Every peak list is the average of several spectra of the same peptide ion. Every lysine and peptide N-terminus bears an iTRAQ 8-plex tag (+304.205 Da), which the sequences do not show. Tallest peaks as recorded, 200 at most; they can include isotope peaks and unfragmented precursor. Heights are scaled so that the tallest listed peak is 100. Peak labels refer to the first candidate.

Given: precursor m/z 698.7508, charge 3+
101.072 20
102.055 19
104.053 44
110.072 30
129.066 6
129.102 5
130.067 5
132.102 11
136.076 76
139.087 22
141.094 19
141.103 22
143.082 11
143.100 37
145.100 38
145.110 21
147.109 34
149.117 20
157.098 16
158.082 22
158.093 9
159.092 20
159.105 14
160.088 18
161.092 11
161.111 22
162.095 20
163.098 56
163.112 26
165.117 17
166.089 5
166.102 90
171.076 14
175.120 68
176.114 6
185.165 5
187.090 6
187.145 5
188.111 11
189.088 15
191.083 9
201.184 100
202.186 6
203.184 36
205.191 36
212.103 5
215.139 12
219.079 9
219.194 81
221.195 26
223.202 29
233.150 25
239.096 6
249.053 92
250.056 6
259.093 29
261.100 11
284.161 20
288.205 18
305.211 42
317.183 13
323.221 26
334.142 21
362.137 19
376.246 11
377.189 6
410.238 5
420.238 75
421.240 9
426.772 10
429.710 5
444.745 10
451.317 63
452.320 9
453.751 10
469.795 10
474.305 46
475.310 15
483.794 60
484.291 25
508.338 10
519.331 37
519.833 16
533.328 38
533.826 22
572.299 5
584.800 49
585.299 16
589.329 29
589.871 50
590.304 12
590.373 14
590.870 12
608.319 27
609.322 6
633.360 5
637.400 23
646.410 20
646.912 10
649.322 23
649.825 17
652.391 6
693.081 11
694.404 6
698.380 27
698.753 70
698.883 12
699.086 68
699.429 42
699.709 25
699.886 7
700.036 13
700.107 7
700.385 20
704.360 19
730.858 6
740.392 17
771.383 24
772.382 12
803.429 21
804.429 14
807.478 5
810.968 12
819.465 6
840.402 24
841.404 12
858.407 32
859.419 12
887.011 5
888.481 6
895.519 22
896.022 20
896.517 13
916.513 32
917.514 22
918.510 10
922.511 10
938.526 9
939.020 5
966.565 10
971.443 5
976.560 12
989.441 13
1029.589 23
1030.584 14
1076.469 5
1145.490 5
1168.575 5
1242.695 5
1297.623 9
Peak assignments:
- 158.093: y(1)-NH3
- 175.120: y(1)
- 305.211: tag ion
- 420.238: b(1)
- 421.240: b(1) iso1
- 426.772: b(2)^2
- 474.305: y(4)
- 475.310: y(4) iso1
- 483.794: b(3)^2
- 484.291: b(3)^2 iso1
- 533.328: b(4)^2
- 533.826: b(4)^2 iso1
- 572.299: y(5)-NH3
- 589.329: y(5)
- 589.871: b(5)^2
- 590.373: b(5)^2 iso1
- 590.870: b(5)^2 iso2
- 637.400: b(6)-H2O^2
- 646.410: b(6)^2
- 646.912: b(6)^2 iso1
- 693.081: prec-NH3^3
- 698.753: prec^3
- 699.086: prec^3 iso1
- 699.429: prec^3 iso2
- 704.360: y(6)
- 803.429: y(7)
- 804.429: y(7) iso1
- 810.968: b(9)^2
- 916.513: y(8)
- 917.514: y(8) iso1
- 918.510: y(8) iso2
- 966.565: b(3)
- 1029.589: y(9)
- 1030.584: y(9) iso1
- 1242.695: y(11)
Ranking:
  DKNVLLVDDSIVR - 0.99
Calculated monoisotopic mass: 2093.2306 Da | Explained intensity: 30% | Bond coverage: 10 of 12 | Protein: Amidophosphoribosyltransferase (purF, P0AG16) | Position in protein: 360-372 | Species: Escherichia coli | Order taken from the database: S10-V12

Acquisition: The origin of the sample is Escherichia coli. Frag. method: HCD.